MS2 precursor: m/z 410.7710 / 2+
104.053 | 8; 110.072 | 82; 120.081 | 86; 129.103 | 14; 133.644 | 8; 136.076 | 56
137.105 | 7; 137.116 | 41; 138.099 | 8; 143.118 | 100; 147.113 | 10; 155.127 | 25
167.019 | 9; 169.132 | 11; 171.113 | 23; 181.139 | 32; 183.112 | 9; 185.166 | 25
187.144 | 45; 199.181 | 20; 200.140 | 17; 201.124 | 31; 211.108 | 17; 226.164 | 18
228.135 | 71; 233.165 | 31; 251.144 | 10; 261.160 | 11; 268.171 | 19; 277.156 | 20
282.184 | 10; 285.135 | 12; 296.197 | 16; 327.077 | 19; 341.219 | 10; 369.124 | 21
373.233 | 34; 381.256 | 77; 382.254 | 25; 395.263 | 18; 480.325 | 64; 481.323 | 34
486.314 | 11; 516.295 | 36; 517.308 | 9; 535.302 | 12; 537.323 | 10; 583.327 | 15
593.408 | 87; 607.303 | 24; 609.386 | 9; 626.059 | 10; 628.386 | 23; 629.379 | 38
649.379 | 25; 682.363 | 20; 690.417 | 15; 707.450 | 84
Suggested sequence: INLVLSR[+6.0201] 0.99
Calculated monoisotopic mass: 819.5274 Da
Precursor mass error: +0.1 ppm
Intensity explained: 30%
Bond coverage: 6 of 6
Measured neutral mass: 819.527 Da
Stretches of unproven order: none
Matched peaks: y1 at 181.14, a2 at 200.14, b2-NH3 at 211.11, b2 at 228.14, y2-NH3 at 251.14, y2 at 268.17, b3 at 341.22, y3 at 381.26, y4 at 480.33, y5 at 593.41, y6 at 707.45

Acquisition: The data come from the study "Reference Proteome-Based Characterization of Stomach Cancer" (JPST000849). The sample comes from Homo sapiens. Recorded for this sample: strain: SNU-1; material: cells; health: stomach cancer; fraction: fraction 7. Digestion was done with trypsin. The mass spectrometer used was Q Exactive, with HCD as the fragmentation method.